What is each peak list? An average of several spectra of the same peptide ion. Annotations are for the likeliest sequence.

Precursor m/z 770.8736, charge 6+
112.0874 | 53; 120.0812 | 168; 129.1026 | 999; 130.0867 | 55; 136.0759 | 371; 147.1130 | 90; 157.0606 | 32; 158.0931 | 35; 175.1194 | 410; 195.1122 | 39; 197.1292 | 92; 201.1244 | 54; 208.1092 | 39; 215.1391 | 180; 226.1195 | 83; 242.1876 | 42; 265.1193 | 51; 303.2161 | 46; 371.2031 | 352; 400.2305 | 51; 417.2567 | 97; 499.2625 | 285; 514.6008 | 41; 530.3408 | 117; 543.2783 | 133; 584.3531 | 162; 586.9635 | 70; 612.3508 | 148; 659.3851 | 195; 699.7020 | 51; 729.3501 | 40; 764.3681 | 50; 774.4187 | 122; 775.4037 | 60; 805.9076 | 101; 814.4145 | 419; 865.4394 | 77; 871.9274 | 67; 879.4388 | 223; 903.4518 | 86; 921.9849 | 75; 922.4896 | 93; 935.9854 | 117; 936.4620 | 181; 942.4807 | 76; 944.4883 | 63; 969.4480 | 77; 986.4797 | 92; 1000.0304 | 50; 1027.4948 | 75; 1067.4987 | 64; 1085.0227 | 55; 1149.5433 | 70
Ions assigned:
m/z 175.1194: y1 +R
m/z 303.2161: y2 +K
m/z 417.2567: y3 +N
m/z 530.3408: y4 +I
m/z 659.3851: y5 +E
m/z 774.4187: y6 +D
m/z 903.4518: y7 +E
m/z 814.4145: y12++
m/z 543.2783: y12+++
m/z 871.9274: y13++ +D
m/z 936.4620: y14++ +E
m/z 371.2031: b3 +RVD
m/z 499.2625: b4 +Q
m/z 612.3508: b5 +L
m/z 514.6008: b13+++
m/z 879.4388: b15++ +SE
m/z 935.9854: b16++ +L
m/z 1000.0304: b17++ +K
m/z 158.0931: y1-NH3
m/z 400.2305: y3-NH3
m/z 120.0812: b2-NH3++
m/z 805.9076: b14-H2O++
m/z 584.3531: a5
m/z 242.1876: int(LK)
m/z 112.0874: imm(R-NH3)
m/z 136.0759: imm(Y)
ID: RVDQLKSDQSRLDSELKNM(+15.99)QDM(+15.99)VEDYRNKYEDEINKR
Estimated confidence: very strong
PTMs: oxidation on M19 and oxidation on M22 | Bond coverage: 17 of 36 | From protein: Keratin, type II cytoskeletal 1 (KRT1, P04264) | Position in protein: 241-277 | Residues whose order the peaks leave open: R1-D3, K6-D13, S14-E15, N18-V23, Y26-Y30

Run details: The sample originates from Homo sapiens. MS2 fragmentation method: HCD.